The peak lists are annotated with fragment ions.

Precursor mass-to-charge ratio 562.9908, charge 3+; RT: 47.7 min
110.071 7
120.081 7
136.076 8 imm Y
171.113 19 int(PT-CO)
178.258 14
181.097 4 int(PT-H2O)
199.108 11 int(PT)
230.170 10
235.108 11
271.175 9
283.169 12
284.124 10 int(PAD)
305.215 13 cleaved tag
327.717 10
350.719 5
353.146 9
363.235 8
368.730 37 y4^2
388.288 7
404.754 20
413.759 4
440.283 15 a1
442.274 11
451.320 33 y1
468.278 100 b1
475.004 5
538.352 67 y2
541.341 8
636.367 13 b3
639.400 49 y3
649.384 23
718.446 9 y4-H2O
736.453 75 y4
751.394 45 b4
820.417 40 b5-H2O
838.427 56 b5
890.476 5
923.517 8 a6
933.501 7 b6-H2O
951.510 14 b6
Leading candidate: [TMTpro]-YPADSLPTSK[TMTpro]
How sure: almost certain, 99%
Alternative assignments: none found
Mods: a TMTpro tag on the N-terminus and a TMTpro tag on K10
Molecular formula: C64[13C]14H125N13[15N]4O23
Monoisotopic mass: 1685.9485 Da
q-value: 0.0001
Protein match: Lysocardiolipin acyltransferase 1 (Lclat1, Q3UN02)
Protein positions: 250-259
Protein's organism: Mus musculus
Neutral mass: 1685.951 Da
Residues the ladder does not order: P2-A3

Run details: The sample originates from Mus musculus. Recorded for this sample: material: heart. Digest: trypsin. Mass spectrometer: Orbitrap Fusion Lumos. Fragmentation method: HCD.